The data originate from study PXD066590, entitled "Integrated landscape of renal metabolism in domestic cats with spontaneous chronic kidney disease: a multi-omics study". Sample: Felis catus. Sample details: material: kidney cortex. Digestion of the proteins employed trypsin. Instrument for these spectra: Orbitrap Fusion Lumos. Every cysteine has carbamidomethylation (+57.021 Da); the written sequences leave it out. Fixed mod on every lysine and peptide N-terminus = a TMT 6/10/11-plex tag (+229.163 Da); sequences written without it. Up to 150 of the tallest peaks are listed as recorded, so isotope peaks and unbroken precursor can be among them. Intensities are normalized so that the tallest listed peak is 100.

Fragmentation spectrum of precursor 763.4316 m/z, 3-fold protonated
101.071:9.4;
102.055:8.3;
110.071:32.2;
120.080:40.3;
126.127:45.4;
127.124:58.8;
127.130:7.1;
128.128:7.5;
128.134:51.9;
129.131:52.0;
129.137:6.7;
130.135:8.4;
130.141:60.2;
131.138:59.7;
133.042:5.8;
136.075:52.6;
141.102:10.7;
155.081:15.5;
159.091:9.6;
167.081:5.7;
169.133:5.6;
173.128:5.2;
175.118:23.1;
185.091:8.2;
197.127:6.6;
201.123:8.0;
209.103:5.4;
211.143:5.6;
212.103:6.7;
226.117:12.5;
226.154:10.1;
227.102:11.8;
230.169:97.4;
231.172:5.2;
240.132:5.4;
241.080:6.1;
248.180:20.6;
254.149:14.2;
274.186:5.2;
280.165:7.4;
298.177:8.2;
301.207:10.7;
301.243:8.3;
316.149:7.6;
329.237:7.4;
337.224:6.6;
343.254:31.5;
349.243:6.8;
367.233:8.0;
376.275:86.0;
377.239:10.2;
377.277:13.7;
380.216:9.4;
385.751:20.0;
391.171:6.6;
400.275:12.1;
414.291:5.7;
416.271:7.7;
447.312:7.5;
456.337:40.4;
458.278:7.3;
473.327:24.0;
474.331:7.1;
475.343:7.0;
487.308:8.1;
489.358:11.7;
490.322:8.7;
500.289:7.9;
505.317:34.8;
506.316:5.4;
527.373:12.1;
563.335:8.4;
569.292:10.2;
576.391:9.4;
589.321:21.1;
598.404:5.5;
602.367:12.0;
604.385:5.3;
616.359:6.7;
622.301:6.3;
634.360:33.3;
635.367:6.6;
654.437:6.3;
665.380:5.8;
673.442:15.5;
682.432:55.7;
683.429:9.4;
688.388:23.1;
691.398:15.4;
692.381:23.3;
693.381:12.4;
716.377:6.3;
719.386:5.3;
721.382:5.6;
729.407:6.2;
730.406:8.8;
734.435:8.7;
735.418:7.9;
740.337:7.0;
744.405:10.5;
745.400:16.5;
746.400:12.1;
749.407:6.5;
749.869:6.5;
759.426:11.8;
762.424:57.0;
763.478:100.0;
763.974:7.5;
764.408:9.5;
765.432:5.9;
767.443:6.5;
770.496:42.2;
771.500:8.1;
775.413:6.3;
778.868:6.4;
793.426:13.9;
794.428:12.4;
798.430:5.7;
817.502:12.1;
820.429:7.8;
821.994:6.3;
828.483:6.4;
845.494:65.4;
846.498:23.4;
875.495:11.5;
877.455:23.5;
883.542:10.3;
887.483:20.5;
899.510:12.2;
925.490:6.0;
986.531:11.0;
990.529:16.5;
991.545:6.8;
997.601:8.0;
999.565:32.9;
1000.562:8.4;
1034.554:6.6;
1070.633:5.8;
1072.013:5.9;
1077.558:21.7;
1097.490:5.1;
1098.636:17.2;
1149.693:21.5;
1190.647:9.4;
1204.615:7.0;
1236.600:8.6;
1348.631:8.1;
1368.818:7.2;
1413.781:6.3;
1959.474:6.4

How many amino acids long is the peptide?
16 residues long.

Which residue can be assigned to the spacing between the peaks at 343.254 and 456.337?
Observed difference: 113.083. Matching residue: leucine or isoleucine (L/I). Residue mass: 113.084.

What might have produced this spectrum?
1. LLPEYPGVLSDIQEEK [0.99]

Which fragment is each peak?
y(1)+ 376.275
y(2)+ 505.317
y(3)+ 634.360
y(5)+ 875.495
y(6)+ 990.529
y(7)+ 1077.558
y(8)+ 1190.647
b(1)+ 343.254
b(2)+ 456.337
b(4)+ 682.432
b(5)+ 845.494
b(7)+ 999.565
b(8)+ 1098.636
b(11)+ 1413.781
y(2)-H2O+ 487.308
y(4)-H2O+ 744.405
a(4)+ 654.437
a(5)+ 817.502
int. PGV 254.149
int. LSD 316.149
int. PGVL 367.233
int. PGVLSD 569.292
imm Q 101.071
imm E 102.055
imm Y 136.075
whole tag 230.169
reporter ion 126.127
reporter ion 127.124
reporter ion 127.130
reporter ion 128.128
reporter ion 128.134
reporter ion 129.131
reporter ion 129.137
reporter ion 130.135
reporter ion 130.141
reporter ion 131.138
whole tag isotope 231.172
y(1)+ isotope 377.277
y(2)+ isotope 506.316
y(3)+ isotope 635.367
b(5)+ isotope 846.498
b(7)+ isotope 1000.562

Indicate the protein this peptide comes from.
Dihydrofolate reductase (DHFR, A0ABI7YZ00), residues 159 to 174.

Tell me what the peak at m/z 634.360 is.
Peak at m/z 634.360, assigned y(3)+: the last 3 residues (EEK), charge 1+.

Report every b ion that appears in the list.
b1, b2, b4, b5, b7, b8 and b11.

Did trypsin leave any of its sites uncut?
No missed cleavages.